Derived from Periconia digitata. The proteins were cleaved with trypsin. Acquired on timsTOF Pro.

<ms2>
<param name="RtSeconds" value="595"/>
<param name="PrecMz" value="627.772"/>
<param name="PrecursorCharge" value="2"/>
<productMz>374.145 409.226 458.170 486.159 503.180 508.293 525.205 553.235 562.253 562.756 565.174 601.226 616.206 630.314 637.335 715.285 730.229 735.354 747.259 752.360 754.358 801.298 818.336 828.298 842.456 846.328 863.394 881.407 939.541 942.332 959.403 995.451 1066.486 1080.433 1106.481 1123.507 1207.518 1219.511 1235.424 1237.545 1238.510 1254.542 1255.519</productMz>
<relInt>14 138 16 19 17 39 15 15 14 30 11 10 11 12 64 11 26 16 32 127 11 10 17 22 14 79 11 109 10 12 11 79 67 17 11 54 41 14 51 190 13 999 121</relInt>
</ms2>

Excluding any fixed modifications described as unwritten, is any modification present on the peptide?
None.

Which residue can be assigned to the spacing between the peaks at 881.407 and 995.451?
Gap 114.044: asparagine (N), residue mass 114.043.

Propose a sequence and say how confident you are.
#1 MGANEDEVPHR (confidence 99%)

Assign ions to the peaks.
{"prec": 1254.542, "y3": 409.226, "y6": 752.360, "y7": 881.407, "b8": 846.328, "y8": 995.451, "y9": 1066.486, "y5": 637.335, "y10": 1123.507, "y4": 508.293, "b7": 747.259, "b7-NH3": 730.229, "b8-H2O": 828.298, "b5-NH3": 486.159, "b10": 1080.433, "b5": 503.180, "b4": 374.145, "y10++": 562.253, "y10-NH3": 1106.481, "y7-H2O": 863.394}

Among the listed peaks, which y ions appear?
y3, y4, y5, y6, y7, y8, y9 and y10.

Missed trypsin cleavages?
Zero missed sites.

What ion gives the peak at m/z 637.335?
The peak at m/z 637.335 is assigned to y5, which represents the last 5 residues (EVPHR), charge 1+.

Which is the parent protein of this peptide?
1-phosphatidylinositol-4-phosphate 5-kinase (PDIGIT_LOCUS11575, A0A9W4UPJ3), residues 787 to 797.